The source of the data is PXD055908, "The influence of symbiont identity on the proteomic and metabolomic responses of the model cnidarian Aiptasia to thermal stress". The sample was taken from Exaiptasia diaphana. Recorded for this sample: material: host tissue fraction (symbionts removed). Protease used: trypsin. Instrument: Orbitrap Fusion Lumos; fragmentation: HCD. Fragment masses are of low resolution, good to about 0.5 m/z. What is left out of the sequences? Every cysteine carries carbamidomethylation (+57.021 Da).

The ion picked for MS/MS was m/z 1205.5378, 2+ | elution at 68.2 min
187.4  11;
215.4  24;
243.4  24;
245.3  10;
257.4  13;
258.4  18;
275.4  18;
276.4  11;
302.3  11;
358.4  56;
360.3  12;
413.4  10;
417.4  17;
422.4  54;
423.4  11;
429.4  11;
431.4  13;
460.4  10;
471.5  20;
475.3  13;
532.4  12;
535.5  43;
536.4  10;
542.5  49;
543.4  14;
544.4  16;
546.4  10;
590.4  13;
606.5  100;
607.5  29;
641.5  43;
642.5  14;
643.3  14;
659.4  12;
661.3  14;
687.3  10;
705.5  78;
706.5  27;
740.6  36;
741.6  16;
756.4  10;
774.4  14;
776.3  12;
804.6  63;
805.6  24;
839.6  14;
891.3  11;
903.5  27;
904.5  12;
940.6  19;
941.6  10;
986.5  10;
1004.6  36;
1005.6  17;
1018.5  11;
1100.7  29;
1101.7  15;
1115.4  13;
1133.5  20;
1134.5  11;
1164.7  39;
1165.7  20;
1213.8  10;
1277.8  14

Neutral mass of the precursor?
The calculation (m/z − 1.00728) × 2 returns 2409.061 Da.

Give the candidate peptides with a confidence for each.
LEDADDDEDDLCTVVVALM[Oxidation]QK
Conf.: firm

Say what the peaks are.
y5 (606.5), y6 (705.5), y7 (804.6), b3 (358.4), y3 (422.4), y4 (535.5), b6-H2O (641.5), y10 (1164.7), y9 (1004.6), y5 isotope (607.5), y6 isotope (706.5), b8 (903.5), y7 isotope (805.6), b2 (243.4), a2 (215.4), y10 isotope (1165.7), b10 (1133.5), y2-NH3 (258.4), y2 (275.4), y9 isotope (1005.6), b5 (544.4), b7 (774.4), b6-H2O isotope (642.5), y11 (1277.8), b10-H2O (1115.4), y2-H2O (257.4), b6 (659.4), b8 isotope (904.5), b9 (1018.5), b10 isotope (1134.5), y3 isotope (423.4), b4 (429.4), y4 isotope (536.4), b7-H2O (756.4)